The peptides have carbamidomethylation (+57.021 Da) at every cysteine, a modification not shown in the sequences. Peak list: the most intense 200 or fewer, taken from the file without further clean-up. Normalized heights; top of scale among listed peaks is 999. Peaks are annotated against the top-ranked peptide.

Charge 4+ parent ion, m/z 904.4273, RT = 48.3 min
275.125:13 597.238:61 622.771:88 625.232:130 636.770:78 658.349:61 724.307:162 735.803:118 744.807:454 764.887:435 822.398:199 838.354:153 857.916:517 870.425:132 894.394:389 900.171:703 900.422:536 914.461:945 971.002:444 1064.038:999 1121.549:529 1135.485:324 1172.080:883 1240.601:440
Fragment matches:
- 658.349: y6
- 870.425: y8 +PD
- 764.887: y14^2+
- 822.398: y15^2+ +D
- 857.916: y16^2+ +A
- 914.461: y17^2+ +I
- 971.002: y18^2+ +I
- 1064.038: y19^2+ +W
- 1121.549: y20^2+ +D
- 1172.080: y21^2+ +T
- 1240.601: y22^2+ +H
- 625.232: b5
- 724.307: b6 +V
- 1135.485: b9 +HHH
- 636.770: b10^2+ +H
- 744.807: b12^2+ +TD
- 894.394: b14^2+ +WI
- 735.803: b12-H2O^2+
- 597.238: a5
- 900.171: p-NH3^4+
- 275.125: internal HH
- 900.422: p-NH3^4+ 13C
Ranked matches:
- [Gln->pyro-Glu]-QDFNHVHHHHTDWIIADSTSNIRPDELSGPR | fairly high
Precursor error: -1.0 ppm
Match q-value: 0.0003
Neutral mass: 3613.680 Da
Order not shown by the fragments: Q1-H5, S18-R23, P24-D25, E26-R31

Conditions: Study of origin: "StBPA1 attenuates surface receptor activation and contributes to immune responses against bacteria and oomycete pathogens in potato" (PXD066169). The sample was prepared from Solanum tuberosum. Conditions of this sample: material: recombinant protein (GST-StBPA) in vitro kinase reaction; treatment: MBP-StBAK1 kinase domain. The proteins had been digested by trypsin. Source instrument: Q Exactive.